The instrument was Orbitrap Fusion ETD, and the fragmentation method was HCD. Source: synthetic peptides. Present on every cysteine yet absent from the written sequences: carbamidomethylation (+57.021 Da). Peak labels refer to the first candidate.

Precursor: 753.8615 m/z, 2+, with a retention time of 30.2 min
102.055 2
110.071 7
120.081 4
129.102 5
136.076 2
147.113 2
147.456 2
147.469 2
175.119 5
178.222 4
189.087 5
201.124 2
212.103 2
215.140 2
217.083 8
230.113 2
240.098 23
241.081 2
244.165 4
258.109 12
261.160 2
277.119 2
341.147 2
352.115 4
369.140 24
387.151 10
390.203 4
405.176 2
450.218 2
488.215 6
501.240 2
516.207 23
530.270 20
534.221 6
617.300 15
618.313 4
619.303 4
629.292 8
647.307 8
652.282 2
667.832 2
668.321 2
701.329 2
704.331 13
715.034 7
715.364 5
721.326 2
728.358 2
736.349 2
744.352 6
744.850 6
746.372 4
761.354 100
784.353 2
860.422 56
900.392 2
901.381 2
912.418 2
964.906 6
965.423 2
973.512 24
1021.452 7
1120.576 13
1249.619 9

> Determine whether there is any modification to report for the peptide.
None.

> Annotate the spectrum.
102.055  a1
120.081  Imm-F
175.119  y1
212.103  internal-PGG
230.113  a2
240.098  b2-H2O
241.081  b2-NH3
258.109  b2
261.160  internal-FL
277.119  internal-EF
369.140  b3-H2O
387.151  b3
390.203  internal-EFL
405.176  internal-QEF
516.207  b4-H2O
530.270  y6
534.221  b4
617.300  y7
618.313  y7 isotope
619.303  a5
629.292  b5-H2O
647.307  b5
704.331  y8
728.358  b6-H2O
746.372  b6
761.354  y9
860.422  y10
973.512  y11
1120.576  y12
1249.619  y13

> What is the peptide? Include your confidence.
EQEFLVGSSPGGSGR (near certain)

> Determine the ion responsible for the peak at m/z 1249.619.
m/z 1249.619 = y13; the last 13 residues (EFLVGSSPGGSGR), charge 1+.